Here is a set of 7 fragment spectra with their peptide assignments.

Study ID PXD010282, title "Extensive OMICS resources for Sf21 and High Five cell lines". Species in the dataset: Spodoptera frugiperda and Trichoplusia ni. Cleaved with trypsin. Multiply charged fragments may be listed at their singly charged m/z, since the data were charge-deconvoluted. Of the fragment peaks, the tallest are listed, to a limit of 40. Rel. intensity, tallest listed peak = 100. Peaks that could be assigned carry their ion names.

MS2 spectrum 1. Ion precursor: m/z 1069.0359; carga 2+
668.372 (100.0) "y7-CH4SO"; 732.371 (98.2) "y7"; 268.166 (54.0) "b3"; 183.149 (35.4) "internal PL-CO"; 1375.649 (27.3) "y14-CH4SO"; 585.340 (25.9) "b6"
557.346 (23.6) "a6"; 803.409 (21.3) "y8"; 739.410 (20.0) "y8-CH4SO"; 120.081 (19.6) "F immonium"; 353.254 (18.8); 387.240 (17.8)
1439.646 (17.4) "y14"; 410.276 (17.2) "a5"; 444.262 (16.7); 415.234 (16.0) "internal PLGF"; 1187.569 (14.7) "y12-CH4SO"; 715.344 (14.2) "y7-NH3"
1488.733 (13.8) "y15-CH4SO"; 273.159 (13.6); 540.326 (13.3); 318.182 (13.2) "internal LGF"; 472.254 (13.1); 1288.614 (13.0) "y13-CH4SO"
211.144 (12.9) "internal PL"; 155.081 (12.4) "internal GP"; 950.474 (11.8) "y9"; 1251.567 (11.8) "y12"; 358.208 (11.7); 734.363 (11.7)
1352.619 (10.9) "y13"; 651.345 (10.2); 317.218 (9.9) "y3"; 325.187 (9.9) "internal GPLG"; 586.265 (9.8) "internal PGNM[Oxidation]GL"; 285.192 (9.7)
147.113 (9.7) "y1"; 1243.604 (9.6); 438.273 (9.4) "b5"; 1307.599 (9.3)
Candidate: LGPLGFLSTGDEFAPGNM[Oxidation]GLK (0.98)
Calculated mass: 2136.0561 Da
Share of listed intensity explained: 81%
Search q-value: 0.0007
Neutral mass: 2136.057 Da

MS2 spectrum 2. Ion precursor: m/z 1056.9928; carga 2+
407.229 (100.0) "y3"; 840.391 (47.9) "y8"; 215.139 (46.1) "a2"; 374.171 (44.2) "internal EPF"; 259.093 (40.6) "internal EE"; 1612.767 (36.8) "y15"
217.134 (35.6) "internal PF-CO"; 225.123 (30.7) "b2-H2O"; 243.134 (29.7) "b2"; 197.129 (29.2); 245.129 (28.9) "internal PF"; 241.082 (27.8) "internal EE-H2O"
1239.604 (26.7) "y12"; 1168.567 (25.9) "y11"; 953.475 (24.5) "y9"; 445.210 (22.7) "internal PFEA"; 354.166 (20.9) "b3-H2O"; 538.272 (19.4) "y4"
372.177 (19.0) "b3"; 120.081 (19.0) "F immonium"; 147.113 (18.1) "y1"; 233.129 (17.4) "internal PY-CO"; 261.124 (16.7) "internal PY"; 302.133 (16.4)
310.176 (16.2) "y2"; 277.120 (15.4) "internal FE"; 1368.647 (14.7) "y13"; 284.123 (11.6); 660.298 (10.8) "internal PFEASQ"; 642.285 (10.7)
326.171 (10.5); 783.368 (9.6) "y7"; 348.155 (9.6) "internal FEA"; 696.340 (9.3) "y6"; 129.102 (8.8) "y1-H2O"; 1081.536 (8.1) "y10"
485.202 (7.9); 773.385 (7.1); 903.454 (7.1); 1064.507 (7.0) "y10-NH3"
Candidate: ELEEPFEASQIGSSAMPYK (0.99)
Calculated mass: 2111.9721 Da
Share of listed intensity explained: 89%
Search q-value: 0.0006
Neutral mass: 2111.971 Da

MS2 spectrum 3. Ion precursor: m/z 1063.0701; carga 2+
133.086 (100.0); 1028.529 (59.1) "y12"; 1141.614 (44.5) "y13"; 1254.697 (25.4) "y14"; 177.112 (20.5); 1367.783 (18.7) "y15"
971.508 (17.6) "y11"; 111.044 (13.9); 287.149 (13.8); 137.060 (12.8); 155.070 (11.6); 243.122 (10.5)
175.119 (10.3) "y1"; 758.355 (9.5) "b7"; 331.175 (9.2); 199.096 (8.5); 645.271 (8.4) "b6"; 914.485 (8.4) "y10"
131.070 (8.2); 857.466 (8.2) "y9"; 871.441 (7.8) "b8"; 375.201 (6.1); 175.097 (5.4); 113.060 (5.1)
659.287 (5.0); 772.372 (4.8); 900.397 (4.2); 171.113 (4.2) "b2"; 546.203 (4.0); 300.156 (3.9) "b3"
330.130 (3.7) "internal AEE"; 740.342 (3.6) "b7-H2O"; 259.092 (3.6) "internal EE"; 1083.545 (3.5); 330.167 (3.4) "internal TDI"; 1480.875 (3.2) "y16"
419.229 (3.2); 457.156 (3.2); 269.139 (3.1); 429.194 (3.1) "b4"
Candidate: VAEETDILIIGGGPAGMAAAIR (0.99)
Calculated mass: 2124.1249 Da
Share of listed intensity explained: 49%
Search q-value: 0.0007
Neutral mass: 2124.126 Da

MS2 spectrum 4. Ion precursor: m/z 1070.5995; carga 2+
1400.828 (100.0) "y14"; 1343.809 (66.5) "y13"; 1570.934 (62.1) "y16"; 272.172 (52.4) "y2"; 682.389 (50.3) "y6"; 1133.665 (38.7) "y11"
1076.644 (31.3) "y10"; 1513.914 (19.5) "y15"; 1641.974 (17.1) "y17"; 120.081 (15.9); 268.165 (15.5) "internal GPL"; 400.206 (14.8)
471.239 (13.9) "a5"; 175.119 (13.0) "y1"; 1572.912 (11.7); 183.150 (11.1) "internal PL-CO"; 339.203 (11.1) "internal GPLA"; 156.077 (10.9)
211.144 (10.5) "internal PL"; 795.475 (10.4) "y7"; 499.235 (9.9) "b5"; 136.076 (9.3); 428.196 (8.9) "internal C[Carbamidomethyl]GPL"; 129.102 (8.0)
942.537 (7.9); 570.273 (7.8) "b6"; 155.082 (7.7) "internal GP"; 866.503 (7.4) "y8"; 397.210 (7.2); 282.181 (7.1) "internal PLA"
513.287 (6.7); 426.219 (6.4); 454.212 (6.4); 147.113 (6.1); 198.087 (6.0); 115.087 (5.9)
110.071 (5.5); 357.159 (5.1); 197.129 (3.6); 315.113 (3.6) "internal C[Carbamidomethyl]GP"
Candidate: AC[Carbamidomethyl]GPLAGLGPLGPLALPALEPR (0.99)
Calculated mass: 2139.1874 Da
Share of listed intensity explained: 81%
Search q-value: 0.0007
Neutral mass: 2139.184 Da

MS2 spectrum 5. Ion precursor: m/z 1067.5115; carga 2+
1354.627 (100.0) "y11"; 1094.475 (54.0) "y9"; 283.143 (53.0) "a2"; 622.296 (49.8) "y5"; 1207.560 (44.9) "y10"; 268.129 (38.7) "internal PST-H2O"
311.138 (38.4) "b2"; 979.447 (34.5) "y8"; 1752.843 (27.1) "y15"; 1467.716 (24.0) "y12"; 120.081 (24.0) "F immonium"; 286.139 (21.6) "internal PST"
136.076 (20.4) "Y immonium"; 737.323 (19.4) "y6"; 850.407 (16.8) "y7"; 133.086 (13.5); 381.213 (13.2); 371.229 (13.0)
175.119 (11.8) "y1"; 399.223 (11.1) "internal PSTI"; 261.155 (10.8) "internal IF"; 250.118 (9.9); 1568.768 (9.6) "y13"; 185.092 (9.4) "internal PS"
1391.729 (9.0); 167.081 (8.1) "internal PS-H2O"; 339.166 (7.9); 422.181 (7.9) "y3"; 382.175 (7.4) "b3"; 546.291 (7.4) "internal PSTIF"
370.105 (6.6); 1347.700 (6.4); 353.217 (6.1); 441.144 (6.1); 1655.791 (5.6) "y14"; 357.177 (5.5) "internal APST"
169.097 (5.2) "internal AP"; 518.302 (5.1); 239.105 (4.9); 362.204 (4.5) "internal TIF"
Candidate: FYAPSTIFIDEIDSLC[Carbamidomethyl]SR (0.99)
Calculated mass: 2133.0089 Da
Share of listed intensity explained: 87%
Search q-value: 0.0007
Neutral mass: 2133.008 Da

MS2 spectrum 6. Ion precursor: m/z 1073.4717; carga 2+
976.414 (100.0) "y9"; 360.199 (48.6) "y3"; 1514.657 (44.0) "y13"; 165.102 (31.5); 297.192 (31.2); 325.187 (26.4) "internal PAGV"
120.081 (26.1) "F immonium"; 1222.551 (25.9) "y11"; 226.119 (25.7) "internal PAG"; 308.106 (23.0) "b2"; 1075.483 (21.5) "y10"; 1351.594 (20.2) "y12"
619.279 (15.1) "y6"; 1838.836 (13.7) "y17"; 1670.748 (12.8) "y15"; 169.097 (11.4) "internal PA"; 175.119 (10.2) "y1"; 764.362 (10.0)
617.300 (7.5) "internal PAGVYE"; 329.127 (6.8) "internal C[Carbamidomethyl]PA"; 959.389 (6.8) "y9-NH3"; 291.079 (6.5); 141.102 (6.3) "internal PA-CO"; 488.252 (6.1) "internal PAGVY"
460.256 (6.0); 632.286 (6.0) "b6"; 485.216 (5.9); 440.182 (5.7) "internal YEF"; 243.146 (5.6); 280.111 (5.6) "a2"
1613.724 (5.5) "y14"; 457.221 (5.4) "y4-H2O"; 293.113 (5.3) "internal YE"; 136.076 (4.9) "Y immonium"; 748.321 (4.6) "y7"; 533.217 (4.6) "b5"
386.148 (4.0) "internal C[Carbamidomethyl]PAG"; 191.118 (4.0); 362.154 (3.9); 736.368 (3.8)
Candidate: FC[Carbamidomethyl]PAGVYEFVPMESGDGQR (0.99)
Calculated mass: 2144.9296 Da
Share of listed intensity explained: 82%
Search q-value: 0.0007
Neutral mass: 2144.929 Da

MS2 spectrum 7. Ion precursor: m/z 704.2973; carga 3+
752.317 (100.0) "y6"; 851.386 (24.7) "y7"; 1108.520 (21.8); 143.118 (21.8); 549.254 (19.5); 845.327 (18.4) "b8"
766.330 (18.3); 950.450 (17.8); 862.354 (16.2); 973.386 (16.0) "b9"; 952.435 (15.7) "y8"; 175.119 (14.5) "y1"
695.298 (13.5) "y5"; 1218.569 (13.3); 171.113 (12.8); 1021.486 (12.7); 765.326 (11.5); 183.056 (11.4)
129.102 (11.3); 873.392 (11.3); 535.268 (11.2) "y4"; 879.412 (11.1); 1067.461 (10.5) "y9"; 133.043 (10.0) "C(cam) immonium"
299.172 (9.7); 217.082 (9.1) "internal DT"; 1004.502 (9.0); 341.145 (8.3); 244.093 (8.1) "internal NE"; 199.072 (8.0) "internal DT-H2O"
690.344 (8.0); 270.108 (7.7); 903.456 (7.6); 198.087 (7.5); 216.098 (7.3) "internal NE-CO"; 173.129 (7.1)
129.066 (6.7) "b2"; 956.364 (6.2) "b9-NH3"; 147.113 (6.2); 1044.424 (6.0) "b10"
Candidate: AGNEKDDDQADTVGC[Carbamidomethyl]C[Carbamidomethyl]SLR (0.99)
Calculated mass: 2109.8691 Da
Share of listed intensity explained: 50%
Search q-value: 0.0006
Neutral mass: 2109.870 Da